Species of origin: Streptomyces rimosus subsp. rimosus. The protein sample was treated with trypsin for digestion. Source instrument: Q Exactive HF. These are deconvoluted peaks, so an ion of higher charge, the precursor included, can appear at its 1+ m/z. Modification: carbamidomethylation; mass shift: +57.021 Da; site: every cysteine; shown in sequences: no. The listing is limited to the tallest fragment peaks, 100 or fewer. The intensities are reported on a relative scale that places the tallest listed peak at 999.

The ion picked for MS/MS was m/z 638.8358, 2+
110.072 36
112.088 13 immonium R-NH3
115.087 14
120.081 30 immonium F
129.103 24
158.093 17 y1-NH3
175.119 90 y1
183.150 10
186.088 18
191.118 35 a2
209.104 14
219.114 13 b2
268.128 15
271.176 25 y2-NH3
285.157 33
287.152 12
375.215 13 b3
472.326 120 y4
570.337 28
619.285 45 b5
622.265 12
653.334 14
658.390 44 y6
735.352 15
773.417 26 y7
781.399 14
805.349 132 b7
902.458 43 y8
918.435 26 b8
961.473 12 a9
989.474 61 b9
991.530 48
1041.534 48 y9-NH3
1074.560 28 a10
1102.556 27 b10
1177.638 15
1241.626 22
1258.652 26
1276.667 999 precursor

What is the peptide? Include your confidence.
- AFREDADLALR [very strong, 99%]

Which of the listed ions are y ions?
y1, y4, y6, y7 and y8.

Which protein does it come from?
Glycosyl transferase family 2 (SRIMR7_08420, A0ABY3YVV1), residues 176 to 186.

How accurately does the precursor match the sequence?
With a calculated m/z of 638.8359, the error comes to -0.1 ppm.